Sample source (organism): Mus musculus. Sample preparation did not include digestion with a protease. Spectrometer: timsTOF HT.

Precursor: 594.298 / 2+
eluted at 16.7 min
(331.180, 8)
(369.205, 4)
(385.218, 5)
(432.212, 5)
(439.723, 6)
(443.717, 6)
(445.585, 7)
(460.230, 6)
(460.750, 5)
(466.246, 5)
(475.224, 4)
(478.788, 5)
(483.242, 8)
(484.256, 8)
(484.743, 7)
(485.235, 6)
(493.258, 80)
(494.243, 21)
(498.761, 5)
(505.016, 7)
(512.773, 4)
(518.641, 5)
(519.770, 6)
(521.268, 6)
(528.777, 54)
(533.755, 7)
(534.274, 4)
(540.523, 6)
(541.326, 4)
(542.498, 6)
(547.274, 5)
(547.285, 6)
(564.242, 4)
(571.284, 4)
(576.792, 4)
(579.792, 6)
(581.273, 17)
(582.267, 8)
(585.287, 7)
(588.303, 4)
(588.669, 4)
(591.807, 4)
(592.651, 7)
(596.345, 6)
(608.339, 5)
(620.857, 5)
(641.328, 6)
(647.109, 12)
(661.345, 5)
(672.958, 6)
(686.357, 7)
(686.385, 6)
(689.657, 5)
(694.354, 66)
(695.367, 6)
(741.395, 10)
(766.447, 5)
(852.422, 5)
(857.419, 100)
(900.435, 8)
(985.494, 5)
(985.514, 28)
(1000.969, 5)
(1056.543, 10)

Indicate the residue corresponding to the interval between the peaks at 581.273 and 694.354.
A gap of 113.081 fits leucine or isoleucine (L/I), residue mass 113.084.

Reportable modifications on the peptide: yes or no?
The answer is no.

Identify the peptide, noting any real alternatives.
MAKYLRDSGF
Est. probability: 0.99

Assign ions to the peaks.
  857.419 y7
  493.258 y8²⁺
  694.354 y6
  528.777 y9²⁺
  985.514 y8
  494.243 b4
  581.273 y5
  1056.543 y9
  484.256 y8-H2O²⁺
  331.180 b3
  483.242 b8²⁺
  585.287 p-H2O²⁺
  484.743 y8-NH3²⁺
  439.723 b7²⁺
  519.770 y9-H2O²⁺
  466.246 a4
  385.218 internal-LRD
  564.242 y5-NH3

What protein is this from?
Profilin-2 (Pfn2, Q9JJV2), residues 131 to 140.

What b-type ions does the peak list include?
b3, b4, b7 and b8.

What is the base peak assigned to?
For m/z 857.419, the assignment is y7: the last 7 residues (YLRDSGF), charge 1+.

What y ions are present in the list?
y5, y6, y7, y8 and y9.